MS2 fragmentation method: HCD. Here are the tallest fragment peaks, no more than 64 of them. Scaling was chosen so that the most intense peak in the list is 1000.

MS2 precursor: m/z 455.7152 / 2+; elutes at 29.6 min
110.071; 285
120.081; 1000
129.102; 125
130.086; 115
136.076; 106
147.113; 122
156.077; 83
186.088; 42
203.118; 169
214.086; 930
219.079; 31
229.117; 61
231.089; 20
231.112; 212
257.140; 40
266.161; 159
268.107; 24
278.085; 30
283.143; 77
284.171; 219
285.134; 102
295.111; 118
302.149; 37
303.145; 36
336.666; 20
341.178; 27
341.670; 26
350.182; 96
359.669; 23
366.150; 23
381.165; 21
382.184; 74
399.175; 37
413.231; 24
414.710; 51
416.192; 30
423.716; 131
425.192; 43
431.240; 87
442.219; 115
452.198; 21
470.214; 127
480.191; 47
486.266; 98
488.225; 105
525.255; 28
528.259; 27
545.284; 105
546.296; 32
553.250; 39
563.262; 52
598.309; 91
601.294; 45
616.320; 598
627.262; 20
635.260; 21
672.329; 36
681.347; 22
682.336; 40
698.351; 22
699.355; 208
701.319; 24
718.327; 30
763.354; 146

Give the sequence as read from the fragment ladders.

The uncharged mass of the precursor at m/z 455.7152 (2+) is 909.416 Da.

Beginning at water plus a proton (19.018), read the y ions from the C-terminus:
y1 147.113: +128.095 = K
y2 284.171: +137.058 = H
y3 431.240: +147.069 = F
y4 545.284: +114.044 = N
y5 616.320: +71.036 = A
y6 763.354: +147.034 = M(+15.99)
From the end of the y ladder to the whole peptide (MH+): 147.07 = F

For the b series, read from the N-terminus and start from a proton (1.007):
b2 295.111: +294.104 = maybe F + M(+15.99), or M + Y; order not shown
b3 366.150: +71.039 = A
b4 480.191: +114.041 = N
b5 627.262: +147.071 = F
From the last b ion to the whole peptide (MH+, less water): 265.15 = maybe H + K; order not shown

The peptide assignment is FM[Oxidation]ANFHK, for which the calculated mass is 909.417 Da.

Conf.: 99%
Matched peaks: 120.081 immonium F, 616.320 y5, 110.071 immonium H, 284.171 y2, 231.112 b2-CH4SO, 699.355 y6-CH4SO, 266.161 y2-H2O, 763.354 y6, 423.716 parent-CH4SO²⁺, 470.214 internal ANFH, 129.102 y1-H2O, 147.113 y1, 295.111 b2, 130.086 y1-NH3, 545.284 y4, 285.134 internal FH, 350.182 y6-CH4SO²⁺, 431.240 y3, 382.184 y6²⁺, 563.262 b5-CH4SO, 480.191 b4, 186.088 internal AN, 257.140 internal FH-CO, 302.149 b3-CH4SO, 399.175 internal NFH, 219.079 internal M[Oxidation]A, 416.192 b4-CH4SO, 528.259 y4-NH3, 413.231 y3-H2O, 366.150 b3, 452.198 a4, 627.262 b5